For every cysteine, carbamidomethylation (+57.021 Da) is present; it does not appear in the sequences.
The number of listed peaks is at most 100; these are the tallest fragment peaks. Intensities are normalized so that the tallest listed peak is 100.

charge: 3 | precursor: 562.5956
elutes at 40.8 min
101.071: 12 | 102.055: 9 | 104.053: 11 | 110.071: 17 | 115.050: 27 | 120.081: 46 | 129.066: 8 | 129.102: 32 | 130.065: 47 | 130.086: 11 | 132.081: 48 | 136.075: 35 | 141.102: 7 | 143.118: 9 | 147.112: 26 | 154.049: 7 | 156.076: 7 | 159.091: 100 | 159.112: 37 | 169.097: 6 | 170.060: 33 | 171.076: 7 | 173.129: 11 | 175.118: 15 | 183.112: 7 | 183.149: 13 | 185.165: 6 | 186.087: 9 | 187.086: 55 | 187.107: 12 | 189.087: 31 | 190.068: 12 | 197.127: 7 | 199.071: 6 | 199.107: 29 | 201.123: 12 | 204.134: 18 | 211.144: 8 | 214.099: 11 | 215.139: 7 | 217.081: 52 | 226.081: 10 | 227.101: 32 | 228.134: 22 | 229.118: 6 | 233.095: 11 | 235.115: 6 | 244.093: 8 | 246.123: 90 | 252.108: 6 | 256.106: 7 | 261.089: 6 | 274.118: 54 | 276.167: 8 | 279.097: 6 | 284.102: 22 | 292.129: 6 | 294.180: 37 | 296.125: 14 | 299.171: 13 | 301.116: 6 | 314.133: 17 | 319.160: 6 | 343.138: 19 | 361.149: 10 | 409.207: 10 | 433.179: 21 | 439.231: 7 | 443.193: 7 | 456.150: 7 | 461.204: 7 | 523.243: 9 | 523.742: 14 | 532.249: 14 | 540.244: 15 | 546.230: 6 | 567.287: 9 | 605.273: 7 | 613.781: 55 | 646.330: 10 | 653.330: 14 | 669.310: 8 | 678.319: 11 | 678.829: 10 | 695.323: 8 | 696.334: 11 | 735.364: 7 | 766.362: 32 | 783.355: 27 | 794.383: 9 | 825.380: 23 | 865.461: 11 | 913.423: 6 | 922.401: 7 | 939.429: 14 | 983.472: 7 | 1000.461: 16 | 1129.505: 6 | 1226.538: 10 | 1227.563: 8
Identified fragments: immonium E at 102.055 | immonium H at 110.071 | immonium F at 120.081 | immonium Y at 136.075 | immonium W at 159.091 | a(2) at 246.123 | b(2)-H2O at 256.106 | b(2) at 274.118 | y(2)-NH3 at 279.097 | y(2) at 296.125 | int(PES) at 314.133 | b(3)-H2O at 343.138 | b(3) at 361.149 | y(3) at 433.179 | int(PESF) at 461.204 | y(4) at 532.249 | y(10)-NH3(2+) at 605.273 | y(10)(2+) at 613.781 | y(5) at 669.310 | y(6) at 766.362 | y(7) at 913.423 | y(8) at 1000.461 | y(9) at 1129.505 | y(10) at 1226.538
Peptide call: SWSVPESFPHVHNY (strong, 95%)
Modified residues: none | Elemental formula: C79H104N20O22 | Monoisotopic mass: 1684.7634 Da | Cleavages seen: 11 of 13 | Specificity: one end was not made by the enzyme | Order not fixed by the main ion series: S1-W2, N13-Y14

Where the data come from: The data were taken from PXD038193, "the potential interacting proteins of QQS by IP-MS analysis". This sample is of Arabidopsis thaliana origin. Protease used: trypsin. Fragmentation: HCD; instrument: LTQ.